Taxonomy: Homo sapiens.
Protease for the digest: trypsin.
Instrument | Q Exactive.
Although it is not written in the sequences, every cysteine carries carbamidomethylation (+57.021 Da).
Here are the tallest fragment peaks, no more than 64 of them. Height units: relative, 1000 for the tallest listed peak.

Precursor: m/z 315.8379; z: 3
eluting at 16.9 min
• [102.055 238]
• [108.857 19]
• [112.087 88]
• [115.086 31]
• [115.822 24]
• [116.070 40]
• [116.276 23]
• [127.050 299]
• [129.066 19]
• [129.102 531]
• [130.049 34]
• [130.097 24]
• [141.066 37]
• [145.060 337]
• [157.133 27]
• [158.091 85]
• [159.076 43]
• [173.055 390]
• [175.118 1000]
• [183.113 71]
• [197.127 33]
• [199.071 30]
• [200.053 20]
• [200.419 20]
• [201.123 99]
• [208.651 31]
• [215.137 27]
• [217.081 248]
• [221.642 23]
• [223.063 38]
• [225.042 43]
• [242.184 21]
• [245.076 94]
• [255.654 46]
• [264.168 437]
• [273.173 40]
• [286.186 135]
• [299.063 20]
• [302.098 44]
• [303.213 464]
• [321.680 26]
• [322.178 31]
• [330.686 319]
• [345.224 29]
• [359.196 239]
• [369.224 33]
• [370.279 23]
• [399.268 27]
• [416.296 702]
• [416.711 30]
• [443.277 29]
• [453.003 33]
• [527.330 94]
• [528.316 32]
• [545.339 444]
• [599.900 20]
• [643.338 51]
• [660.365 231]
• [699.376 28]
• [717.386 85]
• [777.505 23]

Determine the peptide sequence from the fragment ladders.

Precursor m/z = 315.8379, charge = 3+, neutral mass = 944.492 Da.

From the C-terminus, the y series, with water plus one proton (19.018) as its origin:
y1 175.118: +156.100 = R
y2 303.213: +128.095 = K
y3 416.296: +113.083 = L/I
y4 545.339: +129.043 = E
y5 660.365: +115.026 = possibly D
y6 717.386: +57.021 = G
Final y -> MH+: 228.11 = a gap that could be D + L/I, or E + V, or M + P

Together the steps give [gap 228.11]G[gap 115.026]ELKR, with each open stretch written as its mass. Each L may be isoleucine.

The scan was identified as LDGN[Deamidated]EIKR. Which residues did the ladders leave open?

228.11: LD, 228.111 by calculation
115.026: N[Deamidated], 115.027 by calculation
Whole peptide: calculated 944.493 Da, measured 944.492.

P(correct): 99%
Peak identities: immonium E = 102.055; immonium R-NH3 = 112.087; int DG-CO = 145.060; y1-NH3 = 158.091; int DG = 173.055; y1 = 175.118; a2 = 201.123; y3 2+ = 208.651; int N[Deamidated]E-CO = 217.081; int IK = 242.184; int N[Deamidated]E = 245.076; y4-H2O 2+ = 264.168; y4 2+ = 273.173; y2-NH3 = 286.186; int GN[Deamidated]E = 302.098; y2 = 303.213; y5-H2O 2+ = 321.680; y5 2+ = 330.686; y6 2+ = 359.196; y3-NH3 = 399.268; y3 = 416.296; y7 2+ = 416.711; y4-H2O = 527.330; y4-NH3 = 528.316; y4 = 545.339; y5-NH3 = 643.338; y5 = 660.365; y6-H2O = 699.376; y6 = 717.386